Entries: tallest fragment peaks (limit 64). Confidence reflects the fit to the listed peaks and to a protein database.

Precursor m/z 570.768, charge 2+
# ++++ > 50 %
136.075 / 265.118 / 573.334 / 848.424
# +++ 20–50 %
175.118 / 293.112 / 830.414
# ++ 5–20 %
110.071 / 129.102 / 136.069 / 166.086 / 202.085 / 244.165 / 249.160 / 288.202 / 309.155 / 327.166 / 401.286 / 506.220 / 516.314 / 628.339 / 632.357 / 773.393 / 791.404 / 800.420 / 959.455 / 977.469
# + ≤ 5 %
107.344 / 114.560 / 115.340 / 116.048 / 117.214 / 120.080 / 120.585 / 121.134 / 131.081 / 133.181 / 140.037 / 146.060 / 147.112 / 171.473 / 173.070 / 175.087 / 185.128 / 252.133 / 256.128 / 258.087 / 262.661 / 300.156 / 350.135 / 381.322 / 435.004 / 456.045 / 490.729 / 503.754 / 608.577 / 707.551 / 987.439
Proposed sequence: YEGW[Dioxidation]GDILR (high, 90%)
PTMs: dioxidation on W4; Molecular formula: C51H73N13O17; Calculated monoisotopic mass: 1139.5247 Da; Explained intensity: 71%; Protein: Fused isobutyryl-CoA mutase (icmF, A5FHG1); Location: 568-576; Protein's organism: Flavobacterium johnsoniae; Order not shown by the fragments: none
Interpreted peaks: 136.075 Y immonium, 175.118 y1, 265.118 a2, 288.202 y2, 293.112 b2, 350.135 b3, 401.286 y3, 516.314 y4, 573.334 y5, 773.393 y6-H2O, 791.404 y6, 830.414 y7-H2O, 848.424 y7, 959.455 y8-H2O, 977.469 y8

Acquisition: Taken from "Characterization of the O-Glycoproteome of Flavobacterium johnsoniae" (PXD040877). organism=Flavobacterium johnsoniae UW101. Proteolytic enzyme: trypsin. Acquired on Orbitrap Fusion Lumos.